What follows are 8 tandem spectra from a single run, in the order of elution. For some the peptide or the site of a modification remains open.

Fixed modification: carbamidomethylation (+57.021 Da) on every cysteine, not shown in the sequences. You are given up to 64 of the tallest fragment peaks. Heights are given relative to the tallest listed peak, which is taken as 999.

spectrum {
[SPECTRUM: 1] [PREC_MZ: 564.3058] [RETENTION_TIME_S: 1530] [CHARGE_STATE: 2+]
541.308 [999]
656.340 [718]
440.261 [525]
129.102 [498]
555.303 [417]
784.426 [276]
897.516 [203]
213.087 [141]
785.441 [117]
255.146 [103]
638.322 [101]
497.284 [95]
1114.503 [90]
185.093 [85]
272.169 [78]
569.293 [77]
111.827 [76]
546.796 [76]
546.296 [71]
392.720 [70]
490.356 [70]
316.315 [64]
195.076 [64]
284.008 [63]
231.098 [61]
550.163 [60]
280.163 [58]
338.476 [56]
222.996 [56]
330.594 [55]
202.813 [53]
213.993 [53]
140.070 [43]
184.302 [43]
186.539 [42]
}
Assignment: ETLKN[Deamidated]TPAPR
ID confidence: 99%
Residues whose order the peaks leave open: E1-T2, P7-A8, P9-R10
Fragment matches:
213.087,b2-H2O
231.098,b2
255.146,y2-NH3
272.169,y2
392.720,y7 2+
440.261,y4
541.308,y5
555.303,p-H2O 2+
569.293,b5-H2O
638.322,y6-H2O
656.340,y6
784.426,y7
897.516,y8

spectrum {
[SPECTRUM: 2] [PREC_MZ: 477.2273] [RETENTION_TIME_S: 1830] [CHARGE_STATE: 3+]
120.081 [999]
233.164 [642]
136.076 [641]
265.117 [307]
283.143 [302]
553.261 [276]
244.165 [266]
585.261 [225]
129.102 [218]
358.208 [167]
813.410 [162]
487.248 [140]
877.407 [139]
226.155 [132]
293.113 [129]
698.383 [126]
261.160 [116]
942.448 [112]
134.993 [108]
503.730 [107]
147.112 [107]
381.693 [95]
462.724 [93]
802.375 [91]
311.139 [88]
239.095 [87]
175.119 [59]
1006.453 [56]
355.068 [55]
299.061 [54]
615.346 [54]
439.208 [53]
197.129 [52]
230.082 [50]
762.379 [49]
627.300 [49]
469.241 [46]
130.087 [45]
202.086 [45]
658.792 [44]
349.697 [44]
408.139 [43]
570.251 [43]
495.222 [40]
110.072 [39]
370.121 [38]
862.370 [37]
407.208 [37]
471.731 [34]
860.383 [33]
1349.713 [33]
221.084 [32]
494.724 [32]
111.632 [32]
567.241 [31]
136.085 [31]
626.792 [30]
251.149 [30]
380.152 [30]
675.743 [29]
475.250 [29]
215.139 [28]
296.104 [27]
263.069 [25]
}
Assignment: LFYEDM[Oxidation]KENPK
ID confidence: 99%
Residues whose order the peaks leave open: none
Fragment matches:
120.081,imm. F
129.102,y1-H2O
130.087,y1-NH3
136.076,imm. Y
147.112,y1
226.155,y2-H2O
233.164,a2
244.165,y2
261.160,b2
263.069,internal-DM[Oxidation]
265.117,internal-YE-CO
283.143,internal-FY-CO
293.113,internal-YE
311.139,internal-FY
349.697,y6-CH4SO 2+
358.208,y3
381.693,y6 2+
407.208,y7-CH4SO 2+
408.139,internal-YED
439.208,y7 2+
469.241,y4-H2O
471.731,y8-CH4SO 2+
487.248,y4
494.724,y8-H2O 2+
495.222,y8-NH3 2+
503.730,y8 2+
553.261,b4
585.261,y9 2+
615.346,y5
626.792,y10-CH4SO 2+
658.792,y10 2+
698.383,y6-CH4SO
762.379,y6
813.410,y7-CH4SO
860.383,y7-NH3
877.407,y7
942.448,y8-CH4SO
1006.453,y8

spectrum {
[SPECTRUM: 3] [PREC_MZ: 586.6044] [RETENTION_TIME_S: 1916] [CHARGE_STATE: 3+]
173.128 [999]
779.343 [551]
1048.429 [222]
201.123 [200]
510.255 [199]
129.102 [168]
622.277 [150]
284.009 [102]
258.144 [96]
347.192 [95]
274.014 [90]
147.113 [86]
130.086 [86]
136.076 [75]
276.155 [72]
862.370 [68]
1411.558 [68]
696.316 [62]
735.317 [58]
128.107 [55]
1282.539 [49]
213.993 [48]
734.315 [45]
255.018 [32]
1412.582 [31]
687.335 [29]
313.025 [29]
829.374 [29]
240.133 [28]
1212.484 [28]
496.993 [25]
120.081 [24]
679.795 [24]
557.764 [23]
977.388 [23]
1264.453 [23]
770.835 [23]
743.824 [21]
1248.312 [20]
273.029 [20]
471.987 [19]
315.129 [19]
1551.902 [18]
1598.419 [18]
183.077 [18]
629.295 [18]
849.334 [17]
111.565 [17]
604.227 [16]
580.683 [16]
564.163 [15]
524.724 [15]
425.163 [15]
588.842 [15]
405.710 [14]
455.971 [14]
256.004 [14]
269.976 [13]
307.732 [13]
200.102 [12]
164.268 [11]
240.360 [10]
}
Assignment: TVAQN[Deamidated]ERFDADYAEK
ID confidence: 98%
Residues whose order the peaks leave open: T1-V2, R7-D9, A10-D11
Fragment matches:
120.081,imm. F
129.102,y1-H2O
130.086,y1-NH3
136.076,imm. Y
147.113,y1
173.128,a2
200.102,internal-AQ
201.123,b2
258.144,y2-H2O
276.155,y2
315.129,internal-AQN[Deamidated]
347.192,y3
510.255,y4
557.764,y9 2+
622.277,y10 2+
679.795,y11 2+
696.316,y6
735.317,y12-NH3 2+
743.824,y12 2+
770.835,y13-NH3 2+
779.343,y13 2+

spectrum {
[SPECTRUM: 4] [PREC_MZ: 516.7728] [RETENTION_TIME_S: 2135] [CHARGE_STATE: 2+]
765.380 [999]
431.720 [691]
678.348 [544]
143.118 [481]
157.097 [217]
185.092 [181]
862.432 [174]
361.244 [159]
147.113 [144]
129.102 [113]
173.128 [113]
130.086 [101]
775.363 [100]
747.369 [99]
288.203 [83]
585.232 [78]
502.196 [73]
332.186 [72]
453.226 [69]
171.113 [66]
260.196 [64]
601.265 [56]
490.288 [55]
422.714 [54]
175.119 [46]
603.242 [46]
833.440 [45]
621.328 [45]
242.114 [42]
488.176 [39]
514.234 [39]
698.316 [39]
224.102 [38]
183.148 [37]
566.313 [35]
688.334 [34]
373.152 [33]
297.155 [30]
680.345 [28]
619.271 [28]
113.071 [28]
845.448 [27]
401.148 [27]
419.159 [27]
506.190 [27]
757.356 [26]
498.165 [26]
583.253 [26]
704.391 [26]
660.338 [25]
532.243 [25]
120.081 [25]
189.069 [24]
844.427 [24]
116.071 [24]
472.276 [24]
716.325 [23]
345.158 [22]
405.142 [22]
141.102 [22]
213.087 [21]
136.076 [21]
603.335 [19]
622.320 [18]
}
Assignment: GIPSGMETLK
ID confidence: 99%
Residues whose order the peaks leave open: G1-I2
Fragment matches:
129.102,y1-H2O
130.086,y1-NH3
143.118,a2
147.113,y1
157.097,internal-PS-CO
171.113,b2
185.092,internal-PS
189.069,internal-GM
224.102,internal-PSG-H2O
242.114,internal-PSG
260.196,y2
361.244,y3
373.152,internal-PSGM
405.142,internal-SGME
419.159,internal-GMET
422.714,y8-H2O 2+
431.720,y8 2+
472.276,y4-H2O
490.288,y4
502.196,internal-PSGME
603.242,internal-PSGMET
621.328,y5
660.338,y6-H2O
678.348,y6
747.369,y7-H2O
765.380,y7
844.427,y8-H2O
862.432,y8

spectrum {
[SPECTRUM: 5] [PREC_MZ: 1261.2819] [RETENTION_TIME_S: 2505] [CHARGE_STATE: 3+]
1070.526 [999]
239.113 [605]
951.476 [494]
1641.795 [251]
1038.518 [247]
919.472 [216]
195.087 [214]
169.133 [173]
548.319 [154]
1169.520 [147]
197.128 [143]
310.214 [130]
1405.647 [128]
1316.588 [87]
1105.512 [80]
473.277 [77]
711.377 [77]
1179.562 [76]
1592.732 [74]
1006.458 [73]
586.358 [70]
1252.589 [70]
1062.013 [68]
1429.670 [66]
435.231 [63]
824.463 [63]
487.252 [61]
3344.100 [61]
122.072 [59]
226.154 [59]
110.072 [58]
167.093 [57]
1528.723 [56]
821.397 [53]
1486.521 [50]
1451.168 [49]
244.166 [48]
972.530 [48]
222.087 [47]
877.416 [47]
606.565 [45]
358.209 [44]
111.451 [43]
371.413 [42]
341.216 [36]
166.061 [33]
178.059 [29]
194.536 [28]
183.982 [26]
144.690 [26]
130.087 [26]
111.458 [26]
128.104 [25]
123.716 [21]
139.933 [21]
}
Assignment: YQHVQEWWELSRTHPVLYLFYEDM[Oxidation]KENPK
ID confidence: 90%
Residues whose order the peaks leave open: Y1-R12, T13-H14, P15-L17, D23-K25, P28-K29
Fragment matches:
110.072,imm. H
130.087,y1-NH3
226.154,y2-H2O
244.166,y2
310.214,internal-PVL
358.209,y3
473.277,internal-PVLY
487.252,y4
586.358,internal-PVLYL
877.416,y7
919.472,y15-CH4SO 2+
951.476,y15 2+
1006.458,y8
1062.013,y17-NH3 2+
1070.526,y17 2+
1105.512,y9-CH4SO
1169.520,y9
1252.589,y10-CH4SO
1316.588,y10
1429.670,y11
1592.732,y12

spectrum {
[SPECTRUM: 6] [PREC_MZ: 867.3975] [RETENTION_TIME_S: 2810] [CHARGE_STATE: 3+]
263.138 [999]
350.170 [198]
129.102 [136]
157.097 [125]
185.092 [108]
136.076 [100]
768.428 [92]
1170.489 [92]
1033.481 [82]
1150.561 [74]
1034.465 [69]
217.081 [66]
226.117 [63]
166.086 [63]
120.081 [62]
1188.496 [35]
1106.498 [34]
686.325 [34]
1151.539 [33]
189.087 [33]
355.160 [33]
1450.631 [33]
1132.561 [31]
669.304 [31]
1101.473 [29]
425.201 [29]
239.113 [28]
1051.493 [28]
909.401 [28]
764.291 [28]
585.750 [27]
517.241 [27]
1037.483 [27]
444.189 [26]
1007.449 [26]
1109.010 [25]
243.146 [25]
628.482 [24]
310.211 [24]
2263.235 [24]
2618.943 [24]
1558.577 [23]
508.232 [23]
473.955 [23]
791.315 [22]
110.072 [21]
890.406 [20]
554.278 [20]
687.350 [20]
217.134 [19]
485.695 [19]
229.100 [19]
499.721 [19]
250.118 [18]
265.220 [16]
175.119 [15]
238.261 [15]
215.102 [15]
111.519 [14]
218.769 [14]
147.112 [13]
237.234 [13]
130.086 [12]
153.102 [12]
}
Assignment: KNPMTNYTTVPQEFM[Oxidation]DHSISPF
ID confidence: 90%
Residues whose order the peaks leave open: K1-N2, P3-N6, P11-D16, H17-I19
Fragment matches:
110.072,imm. H
120.081,imm. F
136.076,imm. Y
157.097,internal-SP-CO
166.086,y1
185.092,internal-SP
226.117,b2-NH3
229.100,internal-PM
243.146,b2
263.138,y2
350.170,y3
355.160,internal-PQE
425.201,b7 2+
444.189,internal-NPMT
517.241,b9-H2O 2+
554.278,b5-H2O
669.304,b6-NH3
686.325,b6
687.350,y6
764.291,internal-PQEFM[Oxidation]D
1033.481,b9-H2O
1034.465,b9-NH3
1051.493,b9
1132.561,b10-H2O
1150.561,b10
1450.631,y12

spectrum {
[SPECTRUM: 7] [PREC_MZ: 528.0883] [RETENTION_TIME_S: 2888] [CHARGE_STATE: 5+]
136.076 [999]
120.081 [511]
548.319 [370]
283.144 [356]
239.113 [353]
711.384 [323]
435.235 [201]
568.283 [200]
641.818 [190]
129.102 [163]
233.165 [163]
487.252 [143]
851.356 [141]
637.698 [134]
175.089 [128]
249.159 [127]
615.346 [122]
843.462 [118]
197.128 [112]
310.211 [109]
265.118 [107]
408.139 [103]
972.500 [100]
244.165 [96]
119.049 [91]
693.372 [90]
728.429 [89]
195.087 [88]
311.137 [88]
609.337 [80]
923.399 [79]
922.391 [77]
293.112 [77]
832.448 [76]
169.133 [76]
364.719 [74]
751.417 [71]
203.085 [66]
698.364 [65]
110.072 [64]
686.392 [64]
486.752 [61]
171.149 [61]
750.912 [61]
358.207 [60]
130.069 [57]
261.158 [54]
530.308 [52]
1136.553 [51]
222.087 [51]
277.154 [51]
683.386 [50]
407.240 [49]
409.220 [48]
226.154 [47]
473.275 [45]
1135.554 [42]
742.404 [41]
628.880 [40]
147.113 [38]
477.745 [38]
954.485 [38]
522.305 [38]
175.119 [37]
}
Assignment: [Acetyl]-AAKDMHRILYLFYEDIKKDPK
ID confidence: 45%
Alternative assignments: something unlisted (prob. 55%)
Fragment matches:
110.072,imm. H
120.081,imm. F
129.102,y1-H2O
136.076,imm. Y
147.113,y1
226.154,y2-H2O
244.165,y2
408.139,internal-YED
693.372,y16 3+
742.404,b12-H2O 2+
751.417,b12 2+

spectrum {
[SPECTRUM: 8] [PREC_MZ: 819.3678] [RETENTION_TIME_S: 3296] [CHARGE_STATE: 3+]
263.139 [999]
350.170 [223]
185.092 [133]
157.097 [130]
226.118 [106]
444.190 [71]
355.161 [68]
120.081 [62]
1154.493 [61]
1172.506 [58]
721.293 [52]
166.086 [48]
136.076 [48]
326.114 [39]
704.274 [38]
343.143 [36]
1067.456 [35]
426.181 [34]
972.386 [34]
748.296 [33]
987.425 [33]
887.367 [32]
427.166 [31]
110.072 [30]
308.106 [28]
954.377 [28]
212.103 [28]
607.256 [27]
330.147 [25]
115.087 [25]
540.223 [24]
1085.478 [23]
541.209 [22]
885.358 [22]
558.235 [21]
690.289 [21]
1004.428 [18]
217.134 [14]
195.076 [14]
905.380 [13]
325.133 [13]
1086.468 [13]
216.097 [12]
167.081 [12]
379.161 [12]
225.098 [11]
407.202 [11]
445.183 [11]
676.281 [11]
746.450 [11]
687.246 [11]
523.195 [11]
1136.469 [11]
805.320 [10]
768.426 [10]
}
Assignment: NPMTNYTTVPQEFMDHSISPF
ID confidence: 90%
Residues whose order the peaks leave open: N1-P2, T7-I18
Fragment matches:
110.072,imm. H
120.081,imm. F
136.076,imm. Y
157.097,internal-SP-CO
166.086,y1
167.081,internal-SP-H2O
185.092,internal-SP
195.076,b2-NH3
212.103,b2
216.097,internal-TN
225.098,internal-HS
226.118,internal-PQ
263.139,y2
325.133,b3-H2O
326.114,b3-NH3
330.147,internal-PMT
343.143,b3
350.170,y3
355.161,internal-PQE
379.161,internal-TNY
426.181,b4-H2O
427.166,b4-NH3
444.190,b4
540.223,b5-H2O
541.209,b5-NH3
558.235,b5
607.256,internal-PMTNY
704.274,b6-NH3
721.293,b6
748.296,internal-PQEFMD
805.320,b7-NH3
905.380,b8-H2O

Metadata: Sample: Homo sapiens. These are HCD spectra.